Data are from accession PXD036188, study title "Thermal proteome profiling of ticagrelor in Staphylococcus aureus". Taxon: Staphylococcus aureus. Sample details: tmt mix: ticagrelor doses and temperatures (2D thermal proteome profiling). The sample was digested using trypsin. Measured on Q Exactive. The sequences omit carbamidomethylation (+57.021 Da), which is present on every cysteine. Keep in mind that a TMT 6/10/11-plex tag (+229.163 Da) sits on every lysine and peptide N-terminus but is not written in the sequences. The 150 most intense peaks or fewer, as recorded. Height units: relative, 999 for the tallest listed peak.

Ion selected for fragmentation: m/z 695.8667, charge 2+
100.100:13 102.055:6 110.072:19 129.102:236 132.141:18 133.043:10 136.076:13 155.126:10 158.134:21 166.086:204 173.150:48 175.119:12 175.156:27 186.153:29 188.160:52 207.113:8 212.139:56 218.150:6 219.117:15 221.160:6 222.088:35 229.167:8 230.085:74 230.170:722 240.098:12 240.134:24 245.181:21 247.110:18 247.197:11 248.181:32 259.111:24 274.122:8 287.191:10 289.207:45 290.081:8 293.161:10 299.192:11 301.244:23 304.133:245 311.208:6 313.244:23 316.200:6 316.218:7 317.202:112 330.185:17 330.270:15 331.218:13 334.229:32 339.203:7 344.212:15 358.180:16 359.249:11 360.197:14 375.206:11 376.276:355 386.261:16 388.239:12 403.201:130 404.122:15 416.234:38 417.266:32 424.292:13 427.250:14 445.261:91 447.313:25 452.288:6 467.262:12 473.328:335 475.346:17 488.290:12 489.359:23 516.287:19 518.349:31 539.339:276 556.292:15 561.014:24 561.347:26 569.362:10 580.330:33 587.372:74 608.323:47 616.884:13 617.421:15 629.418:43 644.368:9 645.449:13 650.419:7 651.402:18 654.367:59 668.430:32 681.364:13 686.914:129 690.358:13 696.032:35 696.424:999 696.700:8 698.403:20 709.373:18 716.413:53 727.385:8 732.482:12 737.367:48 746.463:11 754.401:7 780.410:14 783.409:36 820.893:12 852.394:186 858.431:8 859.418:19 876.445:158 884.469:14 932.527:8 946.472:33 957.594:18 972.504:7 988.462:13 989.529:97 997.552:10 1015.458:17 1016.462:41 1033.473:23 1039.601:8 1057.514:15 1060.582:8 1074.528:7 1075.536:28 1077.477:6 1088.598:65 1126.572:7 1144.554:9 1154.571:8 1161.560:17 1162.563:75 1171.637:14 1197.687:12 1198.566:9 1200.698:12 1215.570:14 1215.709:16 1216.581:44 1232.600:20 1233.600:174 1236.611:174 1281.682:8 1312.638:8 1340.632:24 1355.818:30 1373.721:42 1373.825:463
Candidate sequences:
1) SQYEDYK | 0.99
Explained intensity: 28%; Bonds covered: 6 of 6; Stretches of unproven order: none
Marked peaks:
* 102.06 = E immonium
* 136.08 = Y immonium
* 230.17 = cleaved tag
* 289.21 = a1
* 317.20 = b1
* 359.25 = y1-NH3
* 376.28 = y1
* 417.27 = a2
* 427.25 = b2-H2O
* 445.26 = b2
* 539.34 = y2
* 580.33 = a3
* 608.32 = b3
* 654.37 = y3
* 709.37 = a4
* 737.37 = b4
* 783.41 = y4
* 852.39 = b5
* 946.47 = y5
* 1015.46 = b6
* 1057.51 = y6-NH3
* 1074.53 = y6